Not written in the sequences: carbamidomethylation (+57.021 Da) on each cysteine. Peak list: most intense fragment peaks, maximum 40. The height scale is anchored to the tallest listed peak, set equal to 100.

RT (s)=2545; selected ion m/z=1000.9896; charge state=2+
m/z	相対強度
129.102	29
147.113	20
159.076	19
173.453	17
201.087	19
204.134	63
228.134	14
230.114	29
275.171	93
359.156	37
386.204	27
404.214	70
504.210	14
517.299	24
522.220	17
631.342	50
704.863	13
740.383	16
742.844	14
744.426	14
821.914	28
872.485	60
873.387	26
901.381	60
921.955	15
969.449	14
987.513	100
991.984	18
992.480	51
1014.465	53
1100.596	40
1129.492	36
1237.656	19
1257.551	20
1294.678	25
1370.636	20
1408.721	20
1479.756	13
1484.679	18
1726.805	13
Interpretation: SAAEYANGHIN(deam)GAINIEAGK - 99%
PTMs: deamidation on N11
Calculated mass: 1999.9599 Da
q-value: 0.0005
Fragment matches: 129.10 y1-H2O, 147.11 y1, 159.08 b2, 201.09 int. AE, 204.13 y2, 228.13 int. IN, 230.11 b3, 275.17 y3, 359.16 b4, 386.20 y4-H2O, 404.21 y4, 504.21 b5-H2O, 517.30 y5, 522.22 b5, 631.34 y6, 704.86 y14++, 740.38 y15++, 742.84 b15++, 744.43 y7, 821.91 y16++, 872.49 y9, 873.39 a9, 901.38 b9, 921.96 y18++, 987.51 y10, 991.98 precursor-H2O++, 992.48 precursor-NH3++, 1014.47 b10, 1100.60 y11, 1129.49 b11, 1237.66 y12, 1257.55 b13, 1294.68 y13, 1370.64 b14, 1408.72 y14, 1479.76 y15, 1484.68 b15, 1726.81 b17

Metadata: The study covers Sulfurospirillum multivorans and Sulfurospirillum cavolei NBRC 109482. Recorded for this sample: material: cells; extract: crude extract, short SDS gel cleanup. Proteins were cut into peptides with trypsin. Fragment spectra were generated by HCD and measured on Orbitrap Fusion.